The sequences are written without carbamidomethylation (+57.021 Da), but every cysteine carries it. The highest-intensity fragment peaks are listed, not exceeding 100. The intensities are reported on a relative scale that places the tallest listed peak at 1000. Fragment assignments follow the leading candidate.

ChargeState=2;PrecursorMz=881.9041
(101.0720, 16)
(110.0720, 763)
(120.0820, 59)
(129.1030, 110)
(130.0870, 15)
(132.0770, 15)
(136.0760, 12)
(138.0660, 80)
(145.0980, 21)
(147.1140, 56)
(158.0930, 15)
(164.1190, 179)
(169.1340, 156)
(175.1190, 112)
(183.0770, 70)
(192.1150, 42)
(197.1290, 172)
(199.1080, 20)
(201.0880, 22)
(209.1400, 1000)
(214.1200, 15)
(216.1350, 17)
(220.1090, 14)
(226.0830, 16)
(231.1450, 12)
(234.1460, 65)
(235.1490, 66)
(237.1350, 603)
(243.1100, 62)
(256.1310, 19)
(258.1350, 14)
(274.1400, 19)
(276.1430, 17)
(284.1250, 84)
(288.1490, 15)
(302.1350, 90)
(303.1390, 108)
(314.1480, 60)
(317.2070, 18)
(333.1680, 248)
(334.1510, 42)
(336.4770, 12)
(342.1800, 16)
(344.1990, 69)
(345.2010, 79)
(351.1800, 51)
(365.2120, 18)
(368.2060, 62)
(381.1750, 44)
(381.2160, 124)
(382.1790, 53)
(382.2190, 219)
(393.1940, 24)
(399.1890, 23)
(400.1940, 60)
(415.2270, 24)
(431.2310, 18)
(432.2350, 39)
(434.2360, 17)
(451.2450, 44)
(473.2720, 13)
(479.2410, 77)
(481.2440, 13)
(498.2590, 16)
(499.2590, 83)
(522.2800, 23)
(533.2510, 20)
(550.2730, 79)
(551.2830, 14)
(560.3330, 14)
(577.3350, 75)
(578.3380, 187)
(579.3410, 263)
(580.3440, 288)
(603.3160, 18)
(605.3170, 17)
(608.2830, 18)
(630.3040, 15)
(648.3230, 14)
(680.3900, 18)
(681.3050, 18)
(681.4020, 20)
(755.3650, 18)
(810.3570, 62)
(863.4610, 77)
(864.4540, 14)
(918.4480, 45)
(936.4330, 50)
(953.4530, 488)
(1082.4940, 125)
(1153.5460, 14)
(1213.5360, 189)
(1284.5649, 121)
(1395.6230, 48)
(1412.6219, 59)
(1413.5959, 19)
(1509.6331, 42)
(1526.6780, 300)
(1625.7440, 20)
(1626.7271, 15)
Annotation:
m/z 175.1190: y1
m/z 393.1940: y3
m/z 608.2830: y5
m/z 953.4530: y8
m/z 1082.4940: y9
m/z 1213.5360: y10
m/z 1284.5649: y11
m/z 1412.6219: y12
m/z 1526.6780: y13
m/z 1625.7440: y14
m/z 237.1350: b2
m/z 351.1800: b3
m/z 479.2410: b4
m/z 550.2730: b5
m/z 810.3570: b7
m/z 158.0930: y1-NH3
m/z 288.1490: y2-H2O
m/z 936.4330: y8-NH3
m/z 1509.6331: y13-NH3
m/z 333.1680: b3-H2O
m/z 334.1510: b3-NH3
m/z 533.2510: b5-NH3
m/z 209.1400: a2
m/z 451.2450: a4
m/z 522.2800: a5
m/z 199.1080: PT internal
m/z 214.1200: VN internal
m/z 243.1100: NQ internal
m/z 314.1480: NQA internal
m/z 342.1800: VNQ internal
m/z 101.0720: imm. Q
m/z 110.0720: imm. H
m/z 120.0820: imm. F
Possible sequences:
* HVNQAMEPTFSQSMR | 99%
Modified residues: none; Chemical formula: C73H115N23O24S2; Theoretical neutral mass: 1761.7927 Da; Precursor mass error: +0.6 ppm

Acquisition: Derived from Neurospora crassa. The sample: strain: FGSC 2489; genotype: wild type; medium: Vogel's salts, pre-grown on 2% sucrose; treatment: cellobiose; dose: 0.5%; time: 2 minute. Digested with trypsin. Acquired on Q Exactive.